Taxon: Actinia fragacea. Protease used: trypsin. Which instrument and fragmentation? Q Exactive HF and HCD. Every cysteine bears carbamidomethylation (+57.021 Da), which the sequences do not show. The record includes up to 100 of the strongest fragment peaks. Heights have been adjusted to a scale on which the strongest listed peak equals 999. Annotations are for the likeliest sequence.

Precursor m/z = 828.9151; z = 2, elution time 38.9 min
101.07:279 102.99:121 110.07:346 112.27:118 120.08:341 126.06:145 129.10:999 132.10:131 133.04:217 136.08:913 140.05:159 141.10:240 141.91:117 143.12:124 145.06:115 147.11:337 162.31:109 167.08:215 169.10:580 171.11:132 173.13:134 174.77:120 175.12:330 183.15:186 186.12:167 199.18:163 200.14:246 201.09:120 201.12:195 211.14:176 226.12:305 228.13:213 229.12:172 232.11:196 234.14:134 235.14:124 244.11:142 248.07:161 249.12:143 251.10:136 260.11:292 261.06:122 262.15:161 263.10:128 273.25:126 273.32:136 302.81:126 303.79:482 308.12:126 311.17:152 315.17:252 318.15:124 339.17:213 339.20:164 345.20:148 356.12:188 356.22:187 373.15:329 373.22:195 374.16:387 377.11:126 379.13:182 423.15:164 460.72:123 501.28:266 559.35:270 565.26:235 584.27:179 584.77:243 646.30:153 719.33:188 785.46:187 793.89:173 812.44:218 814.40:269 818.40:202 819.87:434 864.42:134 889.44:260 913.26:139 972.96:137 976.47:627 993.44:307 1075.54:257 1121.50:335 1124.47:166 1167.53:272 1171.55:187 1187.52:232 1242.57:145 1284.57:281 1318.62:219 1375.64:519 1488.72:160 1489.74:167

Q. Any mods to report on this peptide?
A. No modification to report.

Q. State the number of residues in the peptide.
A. Number of residues: 16.

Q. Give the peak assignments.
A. y1 = 175.12, y2 = 262.15, y6 = 719.33, y7 = 818.40, y8 = 889.44, y9 = 976.47, y10 = 1075.54, y12 = 1318.62, y13 = 1375.64, y14 = 1488.72, b2 = 169.10, b4 = 339.20, b6-NH3 = 565.26, a2 = 141.10, immonium Q = 101.07

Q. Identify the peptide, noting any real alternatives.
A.
#1 APIGNEVSAVQEEASR - confident, 99%

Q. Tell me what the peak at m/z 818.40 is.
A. The m/z 818.40 peak is y7, meaning the last 7 residues (VQEEASR), charge 1+.

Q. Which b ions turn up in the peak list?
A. b2 and b4.

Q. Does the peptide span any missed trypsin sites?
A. Zero missed sites.

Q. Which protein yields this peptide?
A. Spectrin beta chain (LOC116290061, A0A6P8HCV3, Actinia tenebrosa), residues 1899 to 1914.